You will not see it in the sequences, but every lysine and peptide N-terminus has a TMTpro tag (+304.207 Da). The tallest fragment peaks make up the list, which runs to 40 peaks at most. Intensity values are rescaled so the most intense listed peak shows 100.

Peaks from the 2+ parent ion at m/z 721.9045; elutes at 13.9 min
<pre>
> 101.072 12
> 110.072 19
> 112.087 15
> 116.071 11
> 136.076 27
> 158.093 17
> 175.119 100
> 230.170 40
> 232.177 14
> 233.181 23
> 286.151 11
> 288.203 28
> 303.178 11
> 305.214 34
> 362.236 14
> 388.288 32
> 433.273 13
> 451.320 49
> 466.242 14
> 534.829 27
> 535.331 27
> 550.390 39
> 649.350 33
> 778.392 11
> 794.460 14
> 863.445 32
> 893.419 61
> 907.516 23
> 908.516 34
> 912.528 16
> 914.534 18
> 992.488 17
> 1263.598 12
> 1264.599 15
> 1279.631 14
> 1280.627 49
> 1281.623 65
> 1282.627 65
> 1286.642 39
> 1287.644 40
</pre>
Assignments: {"b6": 893.419, "y1": 451.320, "y2": 550.390, "cleaved tag": 305.214, "b4": 649.350, "b7": 992.488, "b1": 362.236, "y4": 794.460, "b2": 433.273, "b5": 778.392}
Leading candidate: GATDEDVK, secure
Modifications: only the fixed ones; Formula: C49[13C]14H105N11[15N]4O22; Source protein: DnaJ homolog subfamily B member 4 (Dnajb4, Q9D832); Taxon: Mus musculus; Order not shown by the fragments: T3-D4

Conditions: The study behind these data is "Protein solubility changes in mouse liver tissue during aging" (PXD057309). Sample origin: Mus musculus. Sample details: run type: fraction series; material: liver; fraction: 15. The peptides result from digestion with trypsin. Instrument = Orbitrap Exploris 480; fragmentation = HCD.